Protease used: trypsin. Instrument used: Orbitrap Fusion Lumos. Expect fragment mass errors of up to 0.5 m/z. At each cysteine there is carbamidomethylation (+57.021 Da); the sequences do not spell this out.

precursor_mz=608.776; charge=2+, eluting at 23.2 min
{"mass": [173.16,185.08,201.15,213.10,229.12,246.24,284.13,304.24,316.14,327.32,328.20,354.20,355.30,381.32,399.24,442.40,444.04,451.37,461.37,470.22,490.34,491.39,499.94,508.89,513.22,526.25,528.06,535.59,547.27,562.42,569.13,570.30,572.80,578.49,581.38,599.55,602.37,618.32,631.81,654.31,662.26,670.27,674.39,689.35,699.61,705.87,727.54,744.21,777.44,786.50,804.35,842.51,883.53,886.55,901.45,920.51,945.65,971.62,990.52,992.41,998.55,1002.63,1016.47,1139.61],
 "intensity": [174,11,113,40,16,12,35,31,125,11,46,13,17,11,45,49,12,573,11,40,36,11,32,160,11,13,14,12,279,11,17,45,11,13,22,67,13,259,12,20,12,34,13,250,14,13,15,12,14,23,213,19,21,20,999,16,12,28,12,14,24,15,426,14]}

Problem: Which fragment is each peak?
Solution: 304.24 is y2 +ER, 490.34 is y4 +GE, 547.27 is y5 +G, 618.32 is y6 +A, 689.35 is y7 +A, 804.35 is y8 +D, 901.45 is y9 +P, 451.37 is y9++, 1016.47 is y10 +D, 508.89 is y10++, 201.15 is b2 +SL, 316.14 is b3 +D, 670.27 is b7, 786.50 is y8-H2O, 883.53 is y9-H2O, 442.40 is y9-H2O++, 998.55 is y10-H2O, 499.94 is y10-H2O++, 581.38 is b6-H2O, 173.16 is a2, 491.39 is y4 M+1

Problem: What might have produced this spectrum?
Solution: SLDPDAAGGEER (0.99)

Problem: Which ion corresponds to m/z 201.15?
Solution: The signal at m/z 201.15 is annotated b2: the first 2 residues (SL), charge 1+.

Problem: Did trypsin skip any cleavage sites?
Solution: Missed sites: 0.

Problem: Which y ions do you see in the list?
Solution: y2, y4, y5, y6, y7, y8, y9 and y10.